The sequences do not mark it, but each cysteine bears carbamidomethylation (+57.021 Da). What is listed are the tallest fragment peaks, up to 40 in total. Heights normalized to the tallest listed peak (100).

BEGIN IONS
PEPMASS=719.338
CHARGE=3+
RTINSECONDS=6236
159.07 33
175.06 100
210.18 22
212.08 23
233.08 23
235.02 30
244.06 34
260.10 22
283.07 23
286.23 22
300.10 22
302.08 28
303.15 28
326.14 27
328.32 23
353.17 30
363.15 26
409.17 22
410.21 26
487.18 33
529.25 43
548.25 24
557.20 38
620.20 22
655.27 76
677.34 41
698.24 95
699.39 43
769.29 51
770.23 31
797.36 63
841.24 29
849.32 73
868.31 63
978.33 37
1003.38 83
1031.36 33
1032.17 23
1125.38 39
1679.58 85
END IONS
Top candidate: [Carbamyl]-TWRPNVAYFEGDNEMKR 85%
Mods: carbamylation on the N-terminus
Share of listed intensity explained: 51%
Bond coverage: 9 of 16
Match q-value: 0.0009
From protein: Aspartate 1-decarboxylase (panD, P0A792)
Position in protein: 100-116
Species: Escherichia coli
Neutral mass: 2154.992 Da
Assignments: y1 175.06 | b5 698.24 | y7 849.32 | b6 or b13++ 797.36 | b7 868.31 | b5 isotope 699.39 | y5 677.34 | y9 1125.38 | y14+++ 557.20 | y8 978.33 | b3++ 244.06 | b8 1031.36 | b3 487.18 | imm. W 159.07 | b3-H2O++ 235.02 | y2 303.15 | b8 isotope 1032.17

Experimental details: The origin of the sample is Escherichia coli. Conditions of this sample: material: cells. Cleavage enzyme: trypsin. The spectra were recorded on Orbitrap Fusion Lumos. Low-resolution MS/MS; allow 0.5 m/z on fragment masses.